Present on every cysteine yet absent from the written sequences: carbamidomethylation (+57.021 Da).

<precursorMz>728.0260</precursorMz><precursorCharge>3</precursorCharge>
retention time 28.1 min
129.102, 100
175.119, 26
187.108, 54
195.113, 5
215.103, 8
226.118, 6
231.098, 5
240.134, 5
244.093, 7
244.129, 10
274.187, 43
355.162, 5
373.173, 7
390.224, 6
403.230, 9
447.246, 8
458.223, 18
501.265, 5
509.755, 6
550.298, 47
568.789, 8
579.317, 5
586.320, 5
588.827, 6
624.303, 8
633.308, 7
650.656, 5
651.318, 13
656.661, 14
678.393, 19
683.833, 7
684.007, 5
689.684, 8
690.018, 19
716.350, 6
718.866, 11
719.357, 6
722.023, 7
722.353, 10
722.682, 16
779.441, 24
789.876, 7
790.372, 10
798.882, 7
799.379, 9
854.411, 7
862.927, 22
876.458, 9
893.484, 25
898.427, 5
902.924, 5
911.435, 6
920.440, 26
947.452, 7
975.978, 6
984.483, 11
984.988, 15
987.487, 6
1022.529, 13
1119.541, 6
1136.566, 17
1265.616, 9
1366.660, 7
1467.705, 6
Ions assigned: 175.119 = y1, 274.187 = y2, 403.230 = y3, 550.298 = y4, 678.393 = y5, 779.441 = y6, 390.224 = y6^2, 893.484 = y7, 447.246 = y7^2, 1022.529 = y8, 1136.566 = y9, 568.789 = y9^2, 1265.616 = y10, 633.308 = y10^2, 1366.660 = y11, 683.833 = y11^2, 1467.705 = y12, 798.882 = y13^2, 862.927 = y14^2, 920.440 = y15^2, 984.483 = y16^2, 656.661 = y16^3, 689.684 = y17^3, 215.103 = b2, 458.223 = b4, 586.320 = b5, 876.458 = y7-NH3, 1119.541 = y9-NH3, 624.303 = y10-H2O^2, 789.876 = y13-H2O^2, 790.372 = y13-NH3^2, 854.411 = y14-NH3^2, 911.435 = y15-H2O^2, 975.978 = y16-NH3^2, 799.379 = b7-NH3, 187.108 = a2, 722.023 = precursor-H2O^3, 722.353 = precursor-NH3^3, 231.098 = int(ET), 244.093 = int(EN), 244.129 = int(KD), 355.162 = int(DKE-H2O), 373.173 = int(DKE), 501.265 = int(KDKE), 722.682 = precursor-NH3^3+i, 984.988 = y16^2+i
Putative peptide: DVKDKETTENENTKFEVR
How sure: almost certain
Modifications: none; Calculated monoisotopic mass: 2181.0550 Da; Mass error: +0.6 ppm; Bonds covered: 17 of 17; Taxon: Homo sapiens; Stretches of unproven order: none

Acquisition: The specimen is from Homo sapiens. Experimental condition: clinical group: histologically normal; time: adult; material: frontal cortex; extract: basic reversed-phase peptide fractionation; method: basic reversed-phase fractionation, LTQ Orbitrap Elite; fraction: 05. The peptides come from proteins digested with trypsin. Which fragmentation method? HCD.